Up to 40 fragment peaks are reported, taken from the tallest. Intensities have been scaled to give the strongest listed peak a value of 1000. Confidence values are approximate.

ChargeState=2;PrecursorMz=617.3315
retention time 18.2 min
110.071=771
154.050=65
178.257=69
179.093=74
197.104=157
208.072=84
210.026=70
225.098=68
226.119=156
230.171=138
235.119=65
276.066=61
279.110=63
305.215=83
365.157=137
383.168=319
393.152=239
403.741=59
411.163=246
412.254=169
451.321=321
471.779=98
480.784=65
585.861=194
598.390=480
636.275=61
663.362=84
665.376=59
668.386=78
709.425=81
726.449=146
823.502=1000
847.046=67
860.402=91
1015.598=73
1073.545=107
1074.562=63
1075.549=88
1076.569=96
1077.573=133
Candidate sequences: {"DASHPQFK(tmtpro)": 0.99}
Modified residues: a TMTpro tag on K8; Matched intensity: 69%; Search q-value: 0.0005; From protein: Isochorismatase domain-containing protein 2A (Isoc2a, P85094); Position in protein: 171-178; Protein's organism: Mus musculus
Peak assignments: {"451.321": "y1", "598.390": "y2", "726.449": "y3", "823.502": "y4", "412.254": "y4^2", "480.784": "y5^2", "411.163": "b4", "636.275": "b6", "709.425": "y3-NH3", "403.741": "y4-NH3^2", "393.152": "b4-H2O", "383.168": "b7-H2O^2", "197.104": "internal SH-CO", "225.098": "internal SH", "226.119": "internal PQ", "235.119": "internal HP", "110.071": "H immonium", "305.215": "tag ion"}

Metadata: The sample was sourced from Mus musculus. Conditions of this sample: material: heart. Enzyme: trypsin. Note that the data were acquired on Orbitrap Fusion Lumos with HCD fragmentation.